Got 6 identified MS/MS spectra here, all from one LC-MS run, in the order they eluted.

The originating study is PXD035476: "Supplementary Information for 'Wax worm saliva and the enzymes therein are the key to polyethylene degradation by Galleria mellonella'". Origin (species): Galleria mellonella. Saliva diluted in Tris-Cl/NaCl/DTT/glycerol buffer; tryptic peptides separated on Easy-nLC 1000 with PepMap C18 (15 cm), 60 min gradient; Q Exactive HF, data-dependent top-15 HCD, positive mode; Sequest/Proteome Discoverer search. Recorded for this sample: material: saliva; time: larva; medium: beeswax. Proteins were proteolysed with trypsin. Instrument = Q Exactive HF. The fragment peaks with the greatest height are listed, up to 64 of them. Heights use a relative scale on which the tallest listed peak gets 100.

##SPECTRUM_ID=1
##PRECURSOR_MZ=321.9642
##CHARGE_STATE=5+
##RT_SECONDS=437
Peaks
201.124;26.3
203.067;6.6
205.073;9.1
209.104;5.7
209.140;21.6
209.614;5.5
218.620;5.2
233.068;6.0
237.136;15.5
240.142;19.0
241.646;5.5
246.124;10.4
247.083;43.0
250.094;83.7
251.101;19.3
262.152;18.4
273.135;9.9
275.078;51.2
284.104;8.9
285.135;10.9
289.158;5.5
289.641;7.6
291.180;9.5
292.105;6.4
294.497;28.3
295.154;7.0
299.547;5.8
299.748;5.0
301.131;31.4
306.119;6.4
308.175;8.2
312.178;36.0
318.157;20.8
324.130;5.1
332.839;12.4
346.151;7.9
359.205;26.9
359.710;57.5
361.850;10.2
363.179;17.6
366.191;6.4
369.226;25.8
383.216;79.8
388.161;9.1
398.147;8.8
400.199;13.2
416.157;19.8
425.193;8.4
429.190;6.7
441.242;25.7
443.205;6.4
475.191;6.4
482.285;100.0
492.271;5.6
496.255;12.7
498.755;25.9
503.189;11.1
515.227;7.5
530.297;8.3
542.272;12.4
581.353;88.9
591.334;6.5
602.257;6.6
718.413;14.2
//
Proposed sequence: NGHLTSDYHVVAHR - 99%
Explained intensity: 57%
Peaks accounted for: 203.067 = int SD; 209.104 = int AH; 209.140 = int HV-CO; 237.136 = int HV; 240.142 = y6+++; 241.646 = y4++; 273.135 = int YH-CO; 291.180 = y5++; 292.105 = b3-NH3+; 294.497 = y7+++; 295.154 = y2-NH3+; 301.131 = int YH; 308.175 = int GHL; 312.178 = y2+; 332.839 = y8+++; 359.710 = y6++; 361.850 = y9+++; 366.191 = y3-NH3+; 383.216 = y3+; 400.199 = int YHV; 416.157 = int DYH; 441.242 = y7++; 482.285 = y4+; 498.755 = y8++; 503.189 = int SDYH; 515.227 = int DYHV; 542.272 = y9++; 581.353 = y5+; 718.413 = y6+

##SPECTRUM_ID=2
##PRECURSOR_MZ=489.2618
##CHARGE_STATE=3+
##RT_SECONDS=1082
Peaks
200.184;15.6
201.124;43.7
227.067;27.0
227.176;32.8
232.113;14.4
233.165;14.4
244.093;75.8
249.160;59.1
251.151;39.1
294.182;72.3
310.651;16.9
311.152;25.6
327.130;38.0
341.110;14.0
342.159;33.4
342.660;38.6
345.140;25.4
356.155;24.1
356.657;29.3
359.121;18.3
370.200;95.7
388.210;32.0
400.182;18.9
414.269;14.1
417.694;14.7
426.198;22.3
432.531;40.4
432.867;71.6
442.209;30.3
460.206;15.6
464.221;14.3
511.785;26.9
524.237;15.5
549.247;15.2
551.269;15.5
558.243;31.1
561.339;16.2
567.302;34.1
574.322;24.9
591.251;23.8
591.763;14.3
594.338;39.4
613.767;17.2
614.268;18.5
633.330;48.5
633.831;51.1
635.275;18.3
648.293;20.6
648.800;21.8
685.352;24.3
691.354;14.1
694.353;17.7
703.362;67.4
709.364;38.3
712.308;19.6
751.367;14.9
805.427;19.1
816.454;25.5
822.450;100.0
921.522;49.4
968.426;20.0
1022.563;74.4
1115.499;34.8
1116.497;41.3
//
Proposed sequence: TVDQTVLDRQYK - 99%
Explained intensity: 31%
Peaks accounted for: 201.124 = b2+; 327.130 = int DQT-H2O; 345.140 = int DQT; 426.198 = b4-H2O+; 511.785 = y8++; 567.302 = y9-NH3++; 594.338 = y4+; 633.330 = y10++; 633.831 = y10++ isotope; 691.354 = y5-H2O+; 709.364 = y5+; 805.427 = y6-NH3+; 822.450 = y6+; 921.522 = y7+; 1022.563 = y8+

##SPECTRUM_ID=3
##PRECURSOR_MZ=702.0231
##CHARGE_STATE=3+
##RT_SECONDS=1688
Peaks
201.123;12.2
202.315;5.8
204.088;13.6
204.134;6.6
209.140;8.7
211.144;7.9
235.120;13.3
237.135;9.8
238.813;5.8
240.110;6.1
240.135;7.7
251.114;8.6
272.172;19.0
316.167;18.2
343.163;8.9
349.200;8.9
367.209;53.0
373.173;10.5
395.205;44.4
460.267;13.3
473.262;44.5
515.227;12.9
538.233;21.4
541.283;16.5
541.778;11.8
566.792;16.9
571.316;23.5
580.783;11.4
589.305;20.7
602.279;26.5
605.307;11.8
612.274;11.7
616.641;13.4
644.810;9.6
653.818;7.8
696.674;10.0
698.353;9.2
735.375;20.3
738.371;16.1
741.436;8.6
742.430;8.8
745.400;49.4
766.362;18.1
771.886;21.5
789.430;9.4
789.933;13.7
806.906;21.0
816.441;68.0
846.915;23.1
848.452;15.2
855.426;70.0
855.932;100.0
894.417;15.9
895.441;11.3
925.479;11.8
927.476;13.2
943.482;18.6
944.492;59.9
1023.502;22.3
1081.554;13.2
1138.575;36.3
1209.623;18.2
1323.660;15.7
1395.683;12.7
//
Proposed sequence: ASVHPAFANAGHQAGVEVWR - 99%
Explained intensity: 60%
Peaks accounted for: 209.140 = int VH-CO; 235.120 = int HP; 237.135 = int VH; 240.135 = b3-H2O+; 316.167 = int PAF; 367.209 = a4+; 395.205 = b4+; 460.267 = y3+; 541.283 = y9++; 580.783 = b12++; 589.305 = y4+; 605.307 = y11++; 644.810 = b13++; 653.818 = y12-NH3++; 745.400 = y6+; 806.906 = y15++; 816.441 = y7+; 846.915 = y16-NH3++; 855.426 = y16++; 855.932 = y16++ isotope; 895.441 = b9+; 927.476 = y8-NH3+; 944.492 = y8+; 1023.502 = b11+; 1081.554 = y9+; 1138.575 = y10+; 1209.623 = y11+; 1323.660 = y12+

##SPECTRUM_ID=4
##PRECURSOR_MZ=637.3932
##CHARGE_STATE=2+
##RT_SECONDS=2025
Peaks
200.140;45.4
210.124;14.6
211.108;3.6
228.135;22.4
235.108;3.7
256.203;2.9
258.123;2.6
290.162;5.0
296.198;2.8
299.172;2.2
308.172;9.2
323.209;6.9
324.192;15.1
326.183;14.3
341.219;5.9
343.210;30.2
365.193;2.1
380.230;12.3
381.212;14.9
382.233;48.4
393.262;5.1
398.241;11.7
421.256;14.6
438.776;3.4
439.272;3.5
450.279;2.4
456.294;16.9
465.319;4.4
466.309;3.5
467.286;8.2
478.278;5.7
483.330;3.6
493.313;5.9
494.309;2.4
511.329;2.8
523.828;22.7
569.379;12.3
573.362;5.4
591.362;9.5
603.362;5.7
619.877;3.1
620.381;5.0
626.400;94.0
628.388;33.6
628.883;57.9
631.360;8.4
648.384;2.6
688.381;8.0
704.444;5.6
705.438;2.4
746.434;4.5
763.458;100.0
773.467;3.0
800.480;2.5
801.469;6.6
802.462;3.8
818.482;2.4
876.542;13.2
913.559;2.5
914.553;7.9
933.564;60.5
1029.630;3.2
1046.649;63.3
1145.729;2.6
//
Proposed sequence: QVLGIHGLLPAR - 99%
Explained intensity: 91%
Peaks accounted for: 200.140 = a2+; 210.124 = b2-H2O+; 211.108 = b2-NH3+; 228.135 = b2+; 308.172 = int GIH; 323.209 = b3-H2O+; 324.192 = b3-NH3+; 326.183 = y3-NH3+; 341.219 = b3+; 343.210 = y3+; 365.193 = int GIHG; 380.230 = b4-H2O+; 381.212 = b4-NH3+; 382.233 = y7++; 398.241 = b4+; 421.256 = int LGIH; 438.776 = y8++; 439.272 = y4-NH3+; 456.294 = y4+; 467.286 = y9++; 483.330 = a5+; 493.313 = b5-H2O+; 511.329 = b5+; 523.828 = y10++; 569.379 = y5+; 573.362 = y11++; 626.400 = y6+; 628.388 = prec-H2O++; 628.883 = prec-NH3++; 631.360 = b6-NH3+; 648.384 = b6+; 688.381 = b7-NH3+; 746.434 = y7-NH3+; 763.458 = y7+; 800.480 = b8-H2O+; 801.469 = b8-NH3+; 818.482 = b8+; 876.542 = y8+; 913.559 = b9-H2O+; 914.553 = b9-NH3+; 933.564 = y9+; 1029.630 = y10-NH3+; 1046.649 = y10+

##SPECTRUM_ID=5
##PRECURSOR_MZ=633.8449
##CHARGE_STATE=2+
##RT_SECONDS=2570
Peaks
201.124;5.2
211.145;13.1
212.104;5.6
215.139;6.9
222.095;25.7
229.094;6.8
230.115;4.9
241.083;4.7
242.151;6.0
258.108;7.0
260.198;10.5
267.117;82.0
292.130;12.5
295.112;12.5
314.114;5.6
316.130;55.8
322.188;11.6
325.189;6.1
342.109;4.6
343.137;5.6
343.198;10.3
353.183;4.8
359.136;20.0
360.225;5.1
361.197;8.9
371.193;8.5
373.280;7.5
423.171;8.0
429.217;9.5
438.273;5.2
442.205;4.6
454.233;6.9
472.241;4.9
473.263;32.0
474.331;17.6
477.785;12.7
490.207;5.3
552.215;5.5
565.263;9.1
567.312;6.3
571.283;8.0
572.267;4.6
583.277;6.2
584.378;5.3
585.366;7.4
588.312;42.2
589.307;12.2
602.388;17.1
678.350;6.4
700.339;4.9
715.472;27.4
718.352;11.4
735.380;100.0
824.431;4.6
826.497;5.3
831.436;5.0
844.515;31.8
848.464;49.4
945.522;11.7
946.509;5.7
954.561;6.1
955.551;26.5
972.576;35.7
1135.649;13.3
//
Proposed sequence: MYQEIQTLLK - 99%
Explained intensity: 39%
Peaks accounted for: 260.198 = y2+; 267.117 = a2+; 295.112 = b2+; 325.189 = int IQT-H2O; 343.198 = int IQT; 353.183 = int QEI-H2O; 371.193 = int QEI; 373.280 = y3+; 423.171 = b3+; 472.241 = int EIQT; 474.331 = y4+; 477.785 = y8-H2O++; 552.215 = b4+; 584.378 = y5-H2O+; 585.366 = y5-NH3+; 602.388 = y5+; 715.472 = y6+; 826.497 = y7-H2O+; 844.515 = y7+; 954.561 = y8-H2O+; 955.551 = y8-NH3+; 972.576 = y8+; 1135.649 = y9+

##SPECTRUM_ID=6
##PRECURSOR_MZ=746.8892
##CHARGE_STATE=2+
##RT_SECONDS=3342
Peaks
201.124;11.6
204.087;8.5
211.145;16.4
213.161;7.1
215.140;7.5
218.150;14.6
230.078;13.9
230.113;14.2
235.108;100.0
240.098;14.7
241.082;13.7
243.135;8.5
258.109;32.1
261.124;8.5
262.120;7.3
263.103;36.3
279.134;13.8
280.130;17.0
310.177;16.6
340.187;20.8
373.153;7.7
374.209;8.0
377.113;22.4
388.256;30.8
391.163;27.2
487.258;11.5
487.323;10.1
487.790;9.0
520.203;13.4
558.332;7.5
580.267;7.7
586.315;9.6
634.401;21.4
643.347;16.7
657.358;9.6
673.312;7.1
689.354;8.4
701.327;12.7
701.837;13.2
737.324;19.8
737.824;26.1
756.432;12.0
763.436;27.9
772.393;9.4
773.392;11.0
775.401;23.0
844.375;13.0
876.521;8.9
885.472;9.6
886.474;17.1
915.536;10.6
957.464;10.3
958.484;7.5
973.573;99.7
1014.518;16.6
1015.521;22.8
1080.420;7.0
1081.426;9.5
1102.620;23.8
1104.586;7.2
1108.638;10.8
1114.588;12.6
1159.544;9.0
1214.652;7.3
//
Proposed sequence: DFQEPIEFVGIAK - 99%
Explained intensity: 52%
Peaks accounted for: 201.124 = y2-NH3+; 211.145 = int PI; 215.140 = int IE-CO; 218.150 = y2+; 230.113 = int QE-CO; 235.108 = a2+; 240.098 = int QE-H2O; 243.135 = int IE; 258.109 = int QE; 263.103 = b2+; 340.187 = int EPI; 373.153 = b3-H2O+; 388.256 = y4+; 391.163 = b3+; 487.258 = int PIEF; 487.323 = y5+; 520.203 = b4+; 643.347 = int PIEFVG; 763.436 = y7+; 876.521 = y8+; 973.573 = y9+; 1102.620 = y10+